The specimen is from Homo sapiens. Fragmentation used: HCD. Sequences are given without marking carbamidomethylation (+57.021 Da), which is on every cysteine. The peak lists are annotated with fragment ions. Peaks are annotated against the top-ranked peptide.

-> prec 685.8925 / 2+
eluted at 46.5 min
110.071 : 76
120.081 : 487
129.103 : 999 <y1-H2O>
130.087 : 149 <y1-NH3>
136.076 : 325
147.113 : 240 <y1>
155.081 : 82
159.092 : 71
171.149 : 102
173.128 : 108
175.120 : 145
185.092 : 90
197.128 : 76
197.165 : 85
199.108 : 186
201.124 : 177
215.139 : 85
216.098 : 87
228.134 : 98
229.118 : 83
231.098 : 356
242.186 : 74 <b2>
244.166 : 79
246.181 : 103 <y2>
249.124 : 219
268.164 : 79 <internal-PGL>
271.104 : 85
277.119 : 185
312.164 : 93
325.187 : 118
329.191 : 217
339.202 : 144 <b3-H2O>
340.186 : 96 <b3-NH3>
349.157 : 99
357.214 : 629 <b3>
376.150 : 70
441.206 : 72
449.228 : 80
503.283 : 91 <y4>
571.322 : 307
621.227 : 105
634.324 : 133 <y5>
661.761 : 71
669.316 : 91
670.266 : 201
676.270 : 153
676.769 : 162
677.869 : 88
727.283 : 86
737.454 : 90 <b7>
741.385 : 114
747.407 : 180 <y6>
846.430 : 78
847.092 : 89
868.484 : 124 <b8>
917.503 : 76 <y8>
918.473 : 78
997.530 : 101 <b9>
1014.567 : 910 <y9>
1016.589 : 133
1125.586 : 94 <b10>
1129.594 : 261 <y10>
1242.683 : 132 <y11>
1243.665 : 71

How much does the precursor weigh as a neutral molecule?
First m/z − 1.00728, then × 2: 1369.770 Da.

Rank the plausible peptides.
1) KLDPGLIMEQVK, 99%

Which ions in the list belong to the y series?
y1, y2, y4, y5, y6, y8, y9, y10 and y11.

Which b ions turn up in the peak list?
b2, b3, b7, b8, b9 and b10.

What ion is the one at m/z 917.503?
Assignment for m/z 917.503: y8, i.e. the last 8 residues (GLIMEQVK), charge 1+.

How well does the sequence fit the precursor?
The m/z calculates to 685.8892, so the error is +4.8 ppm.